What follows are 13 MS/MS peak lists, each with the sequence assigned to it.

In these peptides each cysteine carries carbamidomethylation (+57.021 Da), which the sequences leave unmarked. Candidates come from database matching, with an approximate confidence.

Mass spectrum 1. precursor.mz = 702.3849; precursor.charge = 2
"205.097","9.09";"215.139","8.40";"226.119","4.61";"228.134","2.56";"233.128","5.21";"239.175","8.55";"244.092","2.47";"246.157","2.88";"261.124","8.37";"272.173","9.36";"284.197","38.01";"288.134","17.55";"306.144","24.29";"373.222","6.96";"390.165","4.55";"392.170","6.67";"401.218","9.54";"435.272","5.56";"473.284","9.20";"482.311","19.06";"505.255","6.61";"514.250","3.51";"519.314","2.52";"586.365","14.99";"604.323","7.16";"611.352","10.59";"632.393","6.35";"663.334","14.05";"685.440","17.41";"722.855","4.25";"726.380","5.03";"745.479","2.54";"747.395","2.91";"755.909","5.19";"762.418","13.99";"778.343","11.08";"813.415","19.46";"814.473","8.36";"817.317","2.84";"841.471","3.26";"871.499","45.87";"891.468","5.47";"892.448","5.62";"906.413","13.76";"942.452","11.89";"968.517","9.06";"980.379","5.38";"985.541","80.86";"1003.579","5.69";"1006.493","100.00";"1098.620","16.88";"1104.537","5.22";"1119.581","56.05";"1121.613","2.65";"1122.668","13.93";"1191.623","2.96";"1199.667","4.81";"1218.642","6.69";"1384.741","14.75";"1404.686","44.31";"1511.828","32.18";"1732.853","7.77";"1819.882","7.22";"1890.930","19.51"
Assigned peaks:
246.157	y2
473.284	y4
586.365	y5
685.440	y6
814.473	y7
871.499	y8
985.541	y9
1098.620	y10
1199.667	y11
205.097	b2
306.144	b3
968.517	y9-NH3
288.134	b3-H2O
401.218	b4-H2O
Proposed peptides:
1. GFTINGEVLNLAR	0.99

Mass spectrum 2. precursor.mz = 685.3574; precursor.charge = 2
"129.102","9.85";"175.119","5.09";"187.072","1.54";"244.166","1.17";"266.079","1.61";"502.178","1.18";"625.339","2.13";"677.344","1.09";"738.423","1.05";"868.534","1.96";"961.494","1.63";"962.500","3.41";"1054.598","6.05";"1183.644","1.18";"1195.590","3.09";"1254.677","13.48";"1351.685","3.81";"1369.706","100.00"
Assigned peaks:
175.119	y1
868.534	y7
1054.598	y9
1183.644	y10
1254.677	y11
187.072	b2
502.178	b5
1195.590	b11
625.339	y5-NH3
738.423	y6-NH3
1369.706	prec
Proposed peptides:
1. DAEGEILPVRDR	0.90

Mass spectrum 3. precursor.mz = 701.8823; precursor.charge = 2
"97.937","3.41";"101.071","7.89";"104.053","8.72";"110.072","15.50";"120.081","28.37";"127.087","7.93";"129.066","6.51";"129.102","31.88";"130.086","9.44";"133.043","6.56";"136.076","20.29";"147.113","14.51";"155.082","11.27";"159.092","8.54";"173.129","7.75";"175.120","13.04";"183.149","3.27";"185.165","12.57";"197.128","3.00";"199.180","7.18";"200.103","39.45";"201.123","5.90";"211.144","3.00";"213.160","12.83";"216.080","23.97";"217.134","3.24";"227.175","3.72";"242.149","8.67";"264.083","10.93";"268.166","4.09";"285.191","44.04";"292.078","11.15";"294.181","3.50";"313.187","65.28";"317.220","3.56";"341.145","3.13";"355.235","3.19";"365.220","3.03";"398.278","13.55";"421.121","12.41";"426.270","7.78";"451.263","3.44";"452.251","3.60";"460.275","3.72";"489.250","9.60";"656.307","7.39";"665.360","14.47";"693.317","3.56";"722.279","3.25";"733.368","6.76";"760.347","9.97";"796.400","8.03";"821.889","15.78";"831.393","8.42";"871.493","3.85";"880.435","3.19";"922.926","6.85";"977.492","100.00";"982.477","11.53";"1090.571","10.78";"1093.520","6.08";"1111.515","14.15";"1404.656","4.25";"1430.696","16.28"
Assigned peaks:
147.113	y1
460.275	y4
733.368	y7
880.435	y8
977.492	y9
489.250	y9 2+
1090.571	y10
129.066	b2
200.103	b3
313.187	b4
426.270	b5
129.102	y1-H2O
130.086	y1-NH3
201.123	y2-NH3
101.071	a2
285.191	a4
398.278	a5
183.149	internal IP-CO
199.180	internal II-CO
211.144	internal IP
227.175	internal II
120.081	immonium F
Proposed peptides:
1. GAAIIPFSGELEAK	0.99

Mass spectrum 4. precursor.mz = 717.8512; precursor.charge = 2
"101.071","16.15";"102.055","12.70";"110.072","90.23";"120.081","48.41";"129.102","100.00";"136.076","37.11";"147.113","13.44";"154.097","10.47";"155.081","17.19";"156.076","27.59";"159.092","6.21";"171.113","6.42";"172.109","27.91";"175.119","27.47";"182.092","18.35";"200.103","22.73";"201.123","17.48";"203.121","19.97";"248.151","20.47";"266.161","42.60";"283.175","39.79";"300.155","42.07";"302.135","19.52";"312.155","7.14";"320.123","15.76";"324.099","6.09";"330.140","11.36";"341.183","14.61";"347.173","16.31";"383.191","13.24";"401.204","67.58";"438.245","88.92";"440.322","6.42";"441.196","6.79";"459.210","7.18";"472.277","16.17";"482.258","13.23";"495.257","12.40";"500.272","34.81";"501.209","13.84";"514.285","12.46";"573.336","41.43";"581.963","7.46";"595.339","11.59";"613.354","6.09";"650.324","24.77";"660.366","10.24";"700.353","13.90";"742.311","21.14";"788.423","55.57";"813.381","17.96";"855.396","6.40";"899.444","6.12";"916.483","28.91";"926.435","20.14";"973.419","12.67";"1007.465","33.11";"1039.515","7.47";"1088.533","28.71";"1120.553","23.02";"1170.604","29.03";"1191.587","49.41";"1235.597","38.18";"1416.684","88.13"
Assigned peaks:
175.119	y1
573.336	y5
660.366	y6
788.423	y8
916.483	y9
1088.533	y11
1235.597	y12
200.103	b2
347.173	b3
182.092	b2-H2O
501.209	b5-H2O
101.071	a1
172.109	a2
320.123	internal FGD
120.081	immonium F
Proposed peptides:
1. QAFGDQAGSPSLTR	0.99

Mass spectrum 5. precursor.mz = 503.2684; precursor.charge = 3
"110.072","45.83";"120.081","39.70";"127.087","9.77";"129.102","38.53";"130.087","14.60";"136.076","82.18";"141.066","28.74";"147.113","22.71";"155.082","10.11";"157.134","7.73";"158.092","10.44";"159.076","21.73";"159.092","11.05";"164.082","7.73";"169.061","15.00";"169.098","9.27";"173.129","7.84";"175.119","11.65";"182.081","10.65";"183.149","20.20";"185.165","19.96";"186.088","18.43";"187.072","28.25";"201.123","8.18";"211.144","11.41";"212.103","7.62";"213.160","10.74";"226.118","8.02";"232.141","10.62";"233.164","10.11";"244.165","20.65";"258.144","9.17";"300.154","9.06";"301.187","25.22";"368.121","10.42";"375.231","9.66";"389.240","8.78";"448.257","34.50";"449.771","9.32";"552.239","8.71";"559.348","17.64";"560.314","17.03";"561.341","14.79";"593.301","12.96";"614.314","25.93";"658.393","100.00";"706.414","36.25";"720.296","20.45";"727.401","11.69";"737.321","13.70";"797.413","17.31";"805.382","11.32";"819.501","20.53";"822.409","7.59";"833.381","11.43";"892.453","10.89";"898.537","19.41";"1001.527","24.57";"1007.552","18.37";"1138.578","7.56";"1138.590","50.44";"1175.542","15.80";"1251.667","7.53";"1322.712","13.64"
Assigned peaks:
147.113	y1
244.165	y2
301.187	y3
448.257	y4
561.341	y5
658.393	y6
1001.527	y9
1138.590	y10
1251.667	y11
1322.712	y12
186.088	b2
737.321	b7
129.102	y1-H2O
130.087	y1-NH3
169.061	b2-NH3
720.296	b7-NH3
833.381	b8-NH3
158.092	a2
127.087	internal GP-CO
155.082	internal GP
183.149	internal LP-CO
211.144	internal LP
368.121	internal HDD
110.072	immonium H
120.081	immonium F
Proposed peptides:
1. ANALHDDLPLFGPK	0.99

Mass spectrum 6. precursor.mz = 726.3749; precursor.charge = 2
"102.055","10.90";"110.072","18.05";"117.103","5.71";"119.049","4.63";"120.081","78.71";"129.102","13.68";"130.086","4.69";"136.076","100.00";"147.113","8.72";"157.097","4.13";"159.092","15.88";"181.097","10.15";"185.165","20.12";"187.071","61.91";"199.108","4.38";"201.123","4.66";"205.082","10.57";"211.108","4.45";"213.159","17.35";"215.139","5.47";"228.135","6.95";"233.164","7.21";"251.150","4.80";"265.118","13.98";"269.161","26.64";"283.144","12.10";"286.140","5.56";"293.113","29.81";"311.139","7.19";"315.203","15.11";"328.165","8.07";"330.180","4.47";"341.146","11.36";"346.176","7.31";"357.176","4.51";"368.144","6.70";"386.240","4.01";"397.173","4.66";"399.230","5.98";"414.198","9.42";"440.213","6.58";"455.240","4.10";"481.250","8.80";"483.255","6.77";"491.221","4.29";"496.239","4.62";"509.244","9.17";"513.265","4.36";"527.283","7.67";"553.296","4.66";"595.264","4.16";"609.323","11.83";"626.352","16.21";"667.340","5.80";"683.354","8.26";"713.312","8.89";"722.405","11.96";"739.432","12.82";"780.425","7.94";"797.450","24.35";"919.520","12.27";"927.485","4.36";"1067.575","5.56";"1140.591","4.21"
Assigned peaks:
205.082	y2
368.144	y3
713.312	y6
213.159	b2
626.352	b6
739.432	b7
187.071	y2-H2O
609.323	b6-NH3
722.405	b7-NH3
919.520	b9-H2O
1067.575	b10-NH3
185.165	a2
181.097	internal PT-H2O
199.108	internal PT
265.118	internal YE-CO
283.144	internal FY-CO
293.113	internal YE
311.139	internal FY
328.165	internal PTF-H2O
346.176	internal PTF
357.176	internal NEL
414.198	internal LGNE
102.055	immonium E
120.081	immonium F
136.076	immonium Y
Proposed peptides:
1. VILGNELPTFYEG	0.90

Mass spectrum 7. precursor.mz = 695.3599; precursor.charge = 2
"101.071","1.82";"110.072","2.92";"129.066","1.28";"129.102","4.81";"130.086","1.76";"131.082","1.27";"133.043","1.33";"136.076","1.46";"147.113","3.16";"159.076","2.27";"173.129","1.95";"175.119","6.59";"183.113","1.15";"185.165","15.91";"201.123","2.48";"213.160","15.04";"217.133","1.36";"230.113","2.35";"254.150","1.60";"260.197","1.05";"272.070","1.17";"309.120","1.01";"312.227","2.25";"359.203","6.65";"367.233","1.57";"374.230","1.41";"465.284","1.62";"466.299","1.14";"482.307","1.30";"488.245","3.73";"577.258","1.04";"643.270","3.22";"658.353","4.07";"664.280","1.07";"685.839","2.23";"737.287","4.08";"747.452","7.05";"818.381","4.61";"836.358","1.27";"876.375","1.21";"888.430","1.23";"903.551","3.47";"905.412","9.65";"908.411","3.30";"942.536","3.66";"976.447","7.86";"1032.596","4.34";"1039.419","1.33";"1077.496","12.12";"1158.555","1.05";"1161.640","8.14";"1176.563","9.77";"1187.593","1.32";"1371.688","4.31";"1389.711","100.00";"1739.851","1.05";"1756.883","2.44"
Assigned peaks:
175.119	y1
482.307	y4
747.452	y7
374.230	y7 2+
903.551	y8
1032.596	y9
1161.640	y10
643.270	b5
908.411	b8
465.284	y4-NH3
1389.711	prec
Proposed peptides:
1. (ac)-ADEERPPAPPIR	0.90
Probably mixed in: VIVTASCGIEPSR (2+, m/z 694.86): b2 213.160, b3 312.227, y3 359.203, y4 488.245, y6 658.353, y7 818.381, y8 905.412, y9 976.447, y10 1077.496, y11 1176.563

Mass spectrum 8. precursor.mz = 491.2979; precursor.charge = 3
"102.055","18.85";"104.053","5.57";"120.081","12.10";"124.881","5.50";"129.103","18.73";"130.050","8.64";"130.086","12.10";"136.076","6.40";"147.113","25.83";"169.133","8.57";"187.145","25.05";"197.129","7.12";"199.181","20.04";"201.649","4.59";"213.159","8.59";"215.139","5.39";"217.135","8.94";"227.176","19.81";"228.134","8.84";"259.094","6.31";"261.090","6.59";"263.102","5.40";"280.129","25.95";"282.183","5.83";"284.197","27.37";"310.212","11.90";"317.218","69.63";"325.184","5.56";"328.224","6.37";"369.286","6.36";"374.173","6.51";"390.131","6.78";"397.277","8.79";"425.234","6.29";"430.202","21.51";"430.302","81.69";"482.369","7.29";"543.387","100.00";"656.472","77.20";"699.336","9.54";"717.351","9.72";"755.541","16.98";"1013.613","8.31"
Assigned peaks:
147.113	y1
317.218	y3
430.302	y4
543.387	y5
656.472	y6
755.541	y7
215.139	b2
328.224	b3
717.351	b6
129.103	y1-H2O
130.086	y1-NH3
197.129	b2-H2O
310.212	b3-H2O
699.336	b6-H2O
187.145	a2
199.181	internal LL-CO
213.159	internal VL
227.176	internal LL
259.094	internal EE
261.090	internal ME
284.197	internal LLG
374.173	internal LME
390.131	internal MEE
102.055	immonium E
104.053	immonium M
Proposed peptides:
1. LTLMEEVLLLGLK	0.99

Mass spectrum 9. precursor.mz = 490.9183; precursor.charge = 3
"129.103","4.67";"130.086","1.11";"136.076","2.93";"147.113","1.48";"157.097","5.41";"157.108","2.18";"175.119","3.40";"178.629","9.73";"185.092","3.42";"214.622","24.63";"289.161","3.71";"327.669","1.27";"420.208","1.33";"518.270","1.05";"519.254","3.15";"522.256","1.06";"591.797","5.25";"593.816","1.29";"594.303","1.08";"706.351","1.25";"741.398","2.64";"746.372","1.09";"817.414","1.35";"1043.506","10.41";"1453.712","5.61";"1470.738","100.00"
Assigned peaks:
175.119	y1
289.161	y2
519.254	y4
746.372	y6
817.414	y7
1043.506	y9
522.256	y9 2+
157.108	b2 2+
214.622	b3 2+
327.669	b5 2+
420.208	b7 2+
591.797	b10 2+
518.270	b9-H2O 2+
1470.738	prec
Proposed peptides:
1. RRDPEANITENR	0.99

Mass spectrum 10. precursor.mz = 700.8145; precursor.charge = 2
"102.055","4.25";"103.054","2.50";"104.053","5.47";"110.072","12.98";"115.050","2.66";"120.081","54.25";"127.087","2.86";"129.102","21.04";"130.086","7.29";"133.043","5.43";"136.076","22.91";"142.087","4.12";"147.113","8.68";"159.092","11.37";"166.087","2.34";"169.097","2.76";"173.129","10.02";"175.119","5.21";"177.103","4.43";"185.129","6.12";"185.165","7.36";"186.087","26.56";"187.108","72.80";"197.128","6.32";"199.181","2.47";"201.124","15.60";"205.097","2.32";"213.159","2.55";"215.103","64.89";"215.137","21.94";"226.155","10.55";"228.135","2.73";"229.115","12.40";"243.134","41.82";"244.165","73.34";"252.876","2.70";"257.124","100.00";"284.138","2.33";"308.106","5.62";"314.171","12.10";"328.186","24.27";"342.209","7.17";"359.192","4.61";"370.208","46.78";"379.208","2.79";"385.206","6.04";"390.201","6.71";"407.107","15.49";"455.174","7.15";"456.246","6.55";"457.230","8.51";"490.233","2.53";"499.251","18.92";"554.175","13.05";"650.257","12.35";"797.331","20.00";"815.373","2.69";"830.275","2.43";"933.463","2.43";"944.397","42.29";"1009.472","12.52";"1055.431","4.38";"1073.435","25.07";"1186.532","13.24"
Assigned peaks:
147.113	y1
244.165	y2
359.192	y3
490.233	y4
650.257	y5
797.331	y6
944.397	y7
1073.435	y8
1186.532	y9
215.103	b2
328.186	b3
457.230	b4
129.102	y1-H2O
130.086	y1-NH3
226.155	y2-H2O
1055.431	y8-H2O
187.108	a2
185.165	internal VL-CO
213.159	internal VL
215.137	internal LE-CO
243.134	internal LE
308.106	internal FC
390.201	internal LEF
407.107	internal CMD
455.174	internal FFC
554.175	internal FCMD
102.055	immonium E
104.053	immonium M
120.081	immonium F
133.043	immonium C(cam)
Proposed peptides:
1. DVLEFFCMDPK	0.99

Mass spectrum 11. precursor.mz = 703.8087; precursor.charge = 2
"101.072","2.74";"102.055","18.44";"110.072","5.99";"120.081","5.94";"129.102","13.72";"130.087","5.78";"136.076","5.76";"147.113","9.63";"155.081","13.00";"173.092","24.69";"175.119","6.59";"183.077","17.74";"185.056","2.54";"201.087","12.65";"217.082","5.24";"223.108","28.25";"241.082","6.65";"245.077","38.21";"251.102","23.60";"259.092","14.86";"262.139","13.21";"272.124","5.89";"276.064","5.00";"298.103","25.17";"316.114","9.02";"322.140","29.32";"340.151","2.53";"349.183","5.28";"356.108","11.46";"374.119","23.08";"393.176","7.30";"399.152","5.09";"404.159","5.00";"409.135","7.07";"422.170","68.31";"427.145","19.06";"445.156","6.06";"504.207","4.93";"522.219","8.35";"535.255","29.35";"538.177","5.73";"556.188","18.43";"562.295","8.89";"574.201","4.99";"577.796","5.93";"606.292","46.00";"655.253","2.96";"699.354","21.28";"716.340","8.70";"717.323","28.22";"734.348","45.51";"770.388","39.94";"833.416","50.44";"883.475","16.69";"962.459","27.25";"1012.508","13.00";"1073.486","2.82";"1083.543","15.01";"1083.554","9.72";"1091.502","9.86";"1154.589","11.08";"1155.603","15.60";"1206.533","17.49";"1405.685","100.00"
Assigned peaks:
147.113	y1
262.139	y2
422.170	y3
535.255	y4
606.292	y5
734.348	y6
833.416	y7
962.459	y8
1091.502	y9
1206.533	y10
201.087	b2
316.114	b3
445.156	b4
574.201	b5
129.102	y1-H2O
130.087	y1-NH3
404.159	y3-H2O
716.340	y6-H2O
717.323	y6-NH3
1073.486	y9-H2O
183.077	b2-H2O
298.103	b3-H2O
427.145	b4-H2O
556.188	b5-H2O
655.253	b6-H2O
102.055	a1
173.092	a2
217.082	internal DE-CO
241.082	internal EE-H2O
245.077	internal DE
259.092	internal EE
276.064	internal CD
356.108	internal DEE-H2O
374.119	internal DEE
101.072	immonium Q
Proposed peptides:
1. EADEEVQAICDK	0.99

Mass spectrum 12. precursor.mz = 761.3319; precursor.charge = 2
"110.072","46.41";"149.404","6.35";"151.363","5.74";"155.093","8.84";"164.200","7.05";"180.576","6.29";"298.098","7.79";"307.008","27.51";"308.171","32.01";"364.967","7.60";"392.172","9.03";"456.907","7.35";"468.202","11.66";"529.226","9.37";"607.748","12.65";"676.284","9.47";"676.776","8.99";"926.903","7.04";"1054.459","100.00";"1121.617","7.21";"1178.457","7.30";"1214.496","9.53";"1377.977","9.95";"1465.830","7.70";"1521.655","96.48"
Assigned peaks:
392.172	y3
529.226	y4
1054.459	y8
1214.496	y9
607.748	y9 2+
676.284	y10 2+
308.171	b3
468.202	b4
1521.655	prec
298.098	internal HC
110.072	immonium H
Proposed peptides:
1. LGHCPYHQHGCR	0.90

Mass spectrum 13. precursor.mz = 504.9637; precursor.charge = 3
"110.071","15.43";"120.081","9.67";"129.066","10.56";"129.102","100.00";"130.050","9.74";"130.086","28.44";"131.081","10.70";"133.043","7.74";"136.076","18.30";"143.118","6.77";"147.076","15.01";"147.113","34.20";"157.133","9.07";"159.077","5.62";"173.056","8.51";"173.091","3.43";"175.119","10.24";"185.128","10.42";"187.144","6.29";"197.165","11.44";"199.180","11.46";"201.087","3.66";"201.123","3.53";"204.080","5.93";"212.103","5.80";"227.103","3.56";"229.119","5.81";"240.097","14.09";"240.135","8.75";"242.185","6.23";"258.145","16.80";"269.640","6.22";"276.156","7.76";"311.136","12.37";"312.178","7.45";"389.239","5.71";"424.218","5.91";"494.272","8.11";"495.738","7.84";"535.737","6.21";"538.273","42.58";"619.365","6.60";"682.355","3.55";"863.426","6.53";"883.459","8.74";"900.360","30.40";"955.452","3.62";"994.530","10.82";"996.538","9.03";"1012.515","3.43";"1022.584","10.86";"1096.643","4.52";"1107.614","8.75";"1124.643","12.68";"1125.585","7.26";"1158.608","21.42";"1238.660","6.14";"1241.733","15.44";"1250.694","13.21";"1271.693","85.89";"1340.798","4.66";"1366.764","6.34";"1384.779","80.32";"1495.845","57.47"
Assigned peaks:
147.113	y1
276.156	y2
389.239	y3
1158.608	y9
1271.693	y10
1384.779	y11
242.185	b2
1124.643	b9
619.365	b10 2+
1366.764	b11
129.102	y1-H2O
130.086	y1-NH3
258.145	y2-H2O
994.530	b8-NH3
1107.614	b9-NH3
1096.643	a9
Proposed peptides:
1. KLIEQNRELLEK	0.99

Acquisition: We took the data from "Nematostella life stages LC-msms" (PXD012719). The biological material was derived from Nematostella vectensis. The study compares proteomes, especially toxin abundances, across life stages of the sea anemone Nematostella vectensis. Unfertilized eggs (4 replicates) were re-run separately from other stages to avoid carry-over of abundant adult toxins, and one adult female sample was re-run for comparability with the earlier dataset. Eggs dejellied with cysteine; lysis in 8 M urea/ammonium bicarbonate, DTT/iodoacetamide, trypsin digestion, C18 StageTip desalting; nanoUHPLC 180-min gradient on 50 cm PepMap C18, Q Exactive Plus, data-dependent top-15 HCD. Proteolytic enzyme: trypsin. These are deconvoluted peaks, so an ion of higher charge, the precursor included, can appear at its 1+ m/z.